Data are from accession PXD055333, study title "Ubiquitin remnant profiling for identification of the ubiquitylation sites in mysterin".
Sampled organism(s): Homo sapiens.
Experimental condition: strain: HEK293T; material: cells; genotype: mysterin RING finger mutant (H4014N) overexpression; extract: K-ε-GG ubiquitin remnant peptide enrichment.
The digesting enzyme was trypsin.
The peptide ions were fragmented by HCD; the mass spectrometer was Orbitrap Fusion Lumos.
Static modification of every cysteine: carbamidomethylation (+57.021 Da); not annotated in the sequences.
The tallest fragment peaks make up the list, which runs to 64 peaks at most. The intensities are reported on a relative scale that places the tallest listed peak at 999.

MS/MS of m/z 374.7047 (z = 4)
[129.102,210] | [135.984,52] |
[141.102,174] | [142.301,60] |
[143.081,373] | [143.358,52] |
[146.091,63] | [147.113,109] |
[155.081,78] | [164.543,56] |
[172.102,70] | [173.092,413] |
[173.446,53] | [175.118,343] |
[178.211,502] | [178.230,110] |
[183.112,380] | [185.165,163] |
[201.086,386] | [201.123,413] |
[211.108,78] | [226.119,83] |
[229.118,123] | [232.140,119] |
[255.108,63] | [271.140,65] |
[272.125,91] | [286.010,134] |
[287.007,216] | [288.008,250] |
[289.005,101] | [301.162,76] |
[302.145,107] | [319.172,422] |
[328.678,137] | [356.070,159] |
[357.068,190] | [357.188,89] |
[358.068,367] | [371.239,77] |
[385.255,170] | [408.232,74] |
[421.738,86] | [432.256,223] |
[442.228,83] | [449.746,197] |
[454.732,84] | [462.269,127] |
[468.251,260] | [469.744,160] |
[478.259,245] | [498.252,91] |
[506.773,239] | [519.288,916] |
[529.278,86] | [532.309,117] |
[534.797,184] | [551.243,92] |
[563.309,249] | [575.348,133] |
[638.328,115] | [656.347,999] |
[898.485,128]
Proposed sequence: AAEVLNK(+114.04)HSLSGR 99%
Modified residues: a diglycine remnant of ubiquitin on K7
Error: -0.4 ppm
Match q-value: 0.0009
From protein: Heterogeneous nuclear ribonucleoprotein M (HNRNPM, P52272)
Species: Homo sapiens
Stretches of unproven order: none
Ion assignments:
175.118 → y1
232.140 → y2
319.172 → y3
432.256 → y4
519.288 → y5
656.347 → y6
328.678 → y6(2+)
898.485 → y7
449.746 → y7(2+)
506.773 → y8(2+)
563.309 → y9(2+)
143.081 → b2
272.125 → b3
301.162 → y3-H2O
302.145 → y3-NH3
498.252 → y8-NH3(2+)